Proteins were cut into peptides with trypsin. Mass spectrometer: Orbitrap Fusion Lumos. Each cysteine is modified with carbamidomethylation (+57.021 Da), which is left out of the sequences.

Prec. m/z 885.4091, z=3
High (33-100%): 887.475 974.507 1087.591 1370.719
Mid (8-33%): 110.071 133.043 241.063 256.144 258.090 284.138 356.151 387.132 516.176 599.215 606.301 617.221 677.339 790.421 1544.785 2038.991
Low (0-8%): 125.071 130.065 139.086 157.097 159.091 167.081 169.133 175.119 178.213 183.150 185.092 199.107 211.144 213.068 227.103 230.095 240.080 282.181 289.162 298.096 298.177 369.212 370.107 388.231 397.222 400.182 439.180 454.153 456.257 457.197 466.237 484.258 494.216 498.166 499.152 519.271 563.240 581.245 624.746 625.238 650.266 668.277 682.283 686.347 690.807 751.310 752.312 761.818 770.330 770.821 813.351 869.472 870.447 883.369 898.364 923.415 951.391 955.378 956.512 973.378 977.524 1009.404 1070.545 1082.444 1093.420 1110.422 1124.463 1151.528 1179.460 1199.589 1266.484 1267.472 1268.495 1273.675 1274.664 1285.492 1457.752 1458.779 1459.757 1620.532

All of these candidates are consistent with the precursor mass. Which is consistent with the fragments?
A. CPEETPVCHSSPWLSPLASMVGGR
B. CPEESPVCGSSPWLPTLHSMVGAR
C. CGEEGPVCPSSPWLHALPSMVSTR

Candidate A. Compare the matched b and y ions: 21 for A, 5 for B and 1 for C.

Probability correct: 99%
Fragment matches:
110.071 → H immonium
133.043 → a1
157.097 → internal-VG
159.091 → W immonium
167.081 → internal-SP-H2O
175.119 → y1
183.150 → internal-PL-CO
185.092 → internal-SP
199.107 → internal-TP
211.144 → internal-PL
227.103 → internal-PE
230.095 → a2
240.080 → b2-H2O
256.144 → internal-PW-CO
258.090 → b2
282.181 → internal-PLA
284.138 → internal-PW
289.162 → y3
298.096 → internal-CH
298.177 → internal-TPV
369.212 → internal-SPLA
387.132 → b3
388.231 → y4
397.222 → internal-PWL
484.258 → internal-SPWL
494.216 → internal-PVCH
498.166 → b4-H2O
516.176 → b4
519.271 → y5
581.245 → internal-PVCHS
599.215 → b5-H2O
606.301 → y6
617.221 → b5
668.277 → internal-PVCHSS
677.339 → y7
790.421 → y8
813.351 → b7
869.472 → y9-H2O
870.447 → y9-NH3
887.475 → y9
973.378 → b8
974.507 → y10
1082.444 → a9
1087.591 → y11
1110.422 → b9
1179.460 → b10-H2O
1266.484 → b11-H2O
1273.675 → y12
1370.719 → y13
1457.752 → y14
1544.785 → y15